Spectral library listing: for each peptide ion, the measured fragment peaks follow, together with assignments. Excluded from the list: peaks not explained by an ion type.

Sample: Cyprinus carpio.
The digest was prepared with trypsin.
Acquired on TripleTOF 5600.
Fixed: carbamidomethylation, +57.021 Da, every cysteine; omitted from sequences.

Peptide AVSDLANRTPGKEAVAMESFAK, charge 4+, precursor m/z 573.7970
129.10 191 y1-H2O+
143.12 651 a2+
171.11 144 b2+
201.12 144 y2-NH3+
218.15 94 y2+
258.15 97 b3+
316.15 118 internal SDL
365.22 194 y3+
452.26 409 y4+
539.29 94 b6-H2O+
581.29 318 y5+
582.32 144 internal PGKEAV
708.03 677 y20+++
712.33 316 y6+
783.37 999 y7+
868.44 167 y16++
882.44 213 y8+
903.97 104 y17++
953.47 97 y9+
960.50 120 y18++
1064.51 73 y10-H2O+
1082.51 303 y10+
1267.64 141 y12+
Confidence in the match: 99%

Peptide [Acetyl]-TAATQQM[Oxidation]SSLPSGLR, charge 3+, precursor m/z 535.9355
197.09 113 b2-H2O+
265.16 68 y5++
286.14 124 b3+
432.26 125 y4+
529.31 999 y5+
625.30 75 b6-H2O+
642.39 111 y6+
729.44 44 y7+
816.46 217 y8+
963.51 66 y9+
Confidence in the match: 99%

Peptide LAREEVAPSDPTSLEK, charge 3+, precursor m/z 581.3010
258.15 71 y2-H2O+
276.15 165 y2+
371.22 94 y3-H2O+
389.24 118 y3+
487.25 170 y9++
528.27 97 internal PTSLE
599.31 729 b5+
674.37 999 y6+
698.38 829 b6+
769.42 976 b7+
789.39 236 y7+
858.43 73 y8-H2O+
876.44 261 y8+
973.48 517 y9+
1068.55 71 b10+
Confidence in the match: 99%